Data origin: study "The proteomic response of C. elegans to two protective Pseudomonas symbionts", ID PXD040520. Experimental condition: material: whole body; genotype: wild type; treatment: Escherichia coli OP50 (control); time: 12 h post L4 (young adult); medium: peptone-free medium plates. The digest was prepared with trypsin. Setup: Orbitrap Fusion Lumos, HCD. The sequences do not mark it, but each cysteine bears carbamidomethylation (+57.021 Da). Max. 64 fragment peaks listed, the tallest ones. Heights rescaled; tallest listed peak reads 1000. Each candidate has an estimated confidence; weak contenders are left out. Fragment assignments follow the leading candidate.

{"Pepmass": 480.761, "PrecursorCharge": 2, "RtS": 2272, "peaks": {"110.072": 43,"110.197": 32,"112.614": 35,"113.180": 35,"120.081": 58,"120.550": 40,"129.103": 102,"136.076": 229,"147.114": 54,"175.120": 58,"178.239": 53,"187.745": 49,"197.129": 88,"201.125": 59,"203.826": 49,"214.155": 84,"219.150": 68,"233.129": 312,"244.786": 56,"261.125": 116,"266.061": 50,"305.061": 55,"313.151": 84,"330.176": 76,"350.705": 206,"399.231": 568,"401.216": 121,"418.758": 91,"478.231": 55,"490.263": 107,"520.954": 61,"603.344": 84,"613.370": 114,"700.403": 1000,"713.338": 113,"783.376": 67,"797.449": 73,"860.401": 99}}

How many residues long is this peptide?
Peptide length = 8 residues.

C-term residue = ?
Lysine (K)

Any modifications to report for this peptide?
No, none.

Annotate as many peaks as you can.
y6 = 700.403, y7++ = 399.231, a2 = 233.129, immonium Y = 136.076, y6++ = 350.705, b2 = 261.125, y4 = 490.263, y1-H2O = 129.103, y5 = 603.344, a3 = 330.176, y7 = 797.449, internal LS = 201.125, y1 = 147.114

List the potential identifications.
YPPLSQQK
P(correct): 99%
Lower-ranked matches: none found

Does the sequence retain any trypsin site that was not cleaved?
Zero.

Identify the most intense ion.
The annotation at m/z 700.403 is y6, which stands for the last 6 residues (PLSQQK), charge 1+.